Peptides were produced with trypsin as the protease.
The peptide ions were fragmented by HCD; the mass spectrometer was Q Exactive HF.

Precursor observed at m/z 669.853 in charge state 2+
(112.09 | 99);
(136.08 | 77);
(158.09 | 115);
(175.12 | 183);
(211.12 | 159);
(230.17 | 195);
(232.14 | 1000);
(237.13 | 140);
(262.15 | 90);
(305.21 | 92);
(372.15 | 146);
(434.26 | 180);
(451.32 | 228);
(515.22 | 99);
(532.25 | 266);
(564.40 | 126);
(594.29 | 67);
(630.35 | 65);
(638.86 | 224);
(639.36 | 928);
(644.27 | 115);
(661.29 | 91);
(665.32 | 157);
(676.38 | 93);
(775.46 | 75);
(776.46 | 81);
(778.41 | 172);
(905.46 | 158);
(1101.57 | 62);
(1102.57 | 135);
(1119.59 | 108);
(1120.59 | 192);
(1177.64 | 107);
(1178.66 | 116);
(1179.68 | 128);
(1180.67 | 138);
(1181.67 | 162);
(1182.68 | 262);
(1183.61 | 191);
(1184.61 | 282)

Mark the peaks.
175.12 y1 +R, 232.14 y2 +G, 434.26 b1 +[TMTpro]-E, 594.29 b2 +C[Carbamidomethyl], 665.32 b3 +A, 778.41 b4 +L, 158.09 y1-NH3, 112.09 R-NH3 immonium, 305.21 whole tag

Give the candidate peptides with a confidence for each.
[TMTpro]-EC[Carbamidomethyl]ALLTDGR
Est. probability: 99%

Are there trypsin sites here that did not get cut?
There are none.

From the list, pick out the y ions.
y1 and y2.